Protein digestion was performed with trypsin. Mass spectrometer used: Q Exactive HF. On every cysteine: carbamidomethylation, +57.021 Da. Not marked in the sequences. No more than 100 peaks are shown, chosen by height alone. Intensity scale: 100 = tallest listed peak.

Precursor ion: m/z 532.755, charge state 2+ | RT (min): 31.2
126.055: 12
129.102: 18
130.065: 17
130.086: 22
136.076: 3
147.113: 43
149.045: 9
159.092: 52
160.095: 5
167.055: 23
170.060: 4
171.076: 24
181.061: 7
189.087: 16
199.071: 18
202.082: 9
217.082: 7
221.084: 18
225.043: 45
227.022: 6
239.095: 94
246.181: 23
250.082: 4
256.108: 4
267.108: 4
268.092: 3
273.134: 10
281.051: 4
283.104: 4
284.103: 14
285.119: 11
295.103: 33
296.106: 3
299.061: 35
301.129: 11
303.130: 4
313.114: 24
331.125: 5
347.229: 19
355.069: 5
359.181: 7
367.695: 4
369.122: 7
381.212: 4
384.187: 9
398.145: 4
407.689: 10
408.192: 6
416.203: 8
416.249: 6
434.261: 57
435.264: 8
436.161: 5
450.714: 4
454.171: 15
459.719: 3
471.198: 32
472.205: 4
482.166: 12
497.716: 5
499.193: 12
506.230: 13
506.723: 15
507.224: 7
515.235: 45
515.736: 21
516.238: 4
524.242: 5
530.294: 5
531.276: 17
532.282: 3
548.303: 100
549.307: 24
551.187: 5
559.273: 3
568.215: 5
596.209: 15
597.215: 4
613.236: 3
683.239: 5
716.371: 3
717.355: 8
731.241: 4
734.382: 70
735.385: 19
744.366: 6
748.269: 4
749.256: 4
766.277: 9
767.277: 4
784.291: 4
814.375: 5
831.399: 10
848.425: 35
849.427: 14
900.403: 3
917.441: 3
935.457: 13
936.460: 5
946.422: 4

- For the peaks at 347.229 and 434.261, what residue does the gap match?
  That is a gap of 87.032, so it matches serine (S) (residue mass 87.032).

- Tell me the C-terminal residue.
  Residue: lysine (K).

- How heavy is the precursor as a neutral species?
  The value is 1063.495 Da, the product of (m/z − 1.00728) and 2.

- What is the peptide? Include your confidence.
  ESNWNSTVK
Reliability: confident

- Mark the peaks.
  548.303 is y5 | 734.382 is y6 | 434.261 is y4 | 159.092 is imm(W) | 147.113 is y1 | 848.425 is y7 | 313.114 is b3-H2O | 549.307 is y5 13C | 246.181 is y2 | 130.086 is y1-NH3 | 347.229 is y3 | 735.385 is y6 13C | 129.102 is y1-H2O | 199.071 is b2-H2O | 189.087 is a2 | 849.427 is y7 13C | 935.457 is y8 | 499.193 is b4-H2O | 301.129 is int NW | 831.399 is y7-NH3 | 273.134 is int NW-CO | 202.082 is int SN | 435.264 is y4 13C | 717.355 is y6-NH3 | 416.203 is y7-NH3++ | 359.181 is y6-NH3++ | 217.082 is b2 | 416.249 is y4-H2O | 160.095 is imm(W) 13C | 524.242 is p-NH3++ | 936.460 is y8 13C | 530.294 is y5-H2O | 331.125 is b3 | 303.130 is a3 | 367.695 is y6++ | 459.719 is y8-NH3++ | 716.371 is y6-H2O | 613.236 is b5-H2O | 917.441 is y8-H2O

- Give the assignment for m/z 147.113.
  mz=147.113; ion=y1; description=the last residue (K), charge 1+

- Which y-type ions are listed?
  y1, y2, y3, y4, y5, y6, y7 and y8.

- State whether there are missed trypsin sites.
  No.